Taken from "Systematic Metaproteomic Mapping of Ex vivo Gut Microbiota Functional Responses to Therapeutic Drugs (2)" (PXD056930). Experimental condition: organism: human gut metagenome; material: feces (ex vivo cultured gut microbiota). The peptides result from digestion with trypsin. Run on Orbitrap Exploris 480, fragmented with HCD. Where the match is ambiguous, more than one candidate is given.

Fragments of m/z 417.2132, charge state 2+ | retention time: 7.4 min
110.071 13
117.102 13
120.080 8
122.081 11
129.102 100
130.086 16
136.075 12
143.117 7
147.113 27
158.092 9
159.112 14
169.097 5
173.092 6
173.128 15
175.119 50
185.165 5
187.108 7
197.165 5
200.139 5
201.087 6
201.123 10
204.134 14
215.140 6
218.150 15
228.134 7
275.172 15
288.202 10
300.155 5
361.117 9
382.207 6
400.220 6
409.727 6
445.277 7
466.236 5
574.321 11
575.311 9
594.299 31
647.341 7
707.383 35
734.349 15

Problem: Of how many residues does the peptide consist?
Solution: Length: 8 residues.

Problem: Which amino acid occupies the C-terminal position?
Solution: K, that is, lysine.

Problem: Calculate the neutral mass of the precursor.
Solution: Neutral mass: 832.412 Da; formula: (m/z − 1.00728) × 2.

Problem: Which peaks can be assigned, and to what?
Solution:
129.102: y1-18
130.086: y1-17
147.113: y1
187.108: y2-17
204.134: y2
275.172: y3
445.277: y5
574.321: y6
734.349: y7

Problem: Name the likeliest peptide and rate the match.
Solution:
1. VC[+57.0215]EAVAGK - confident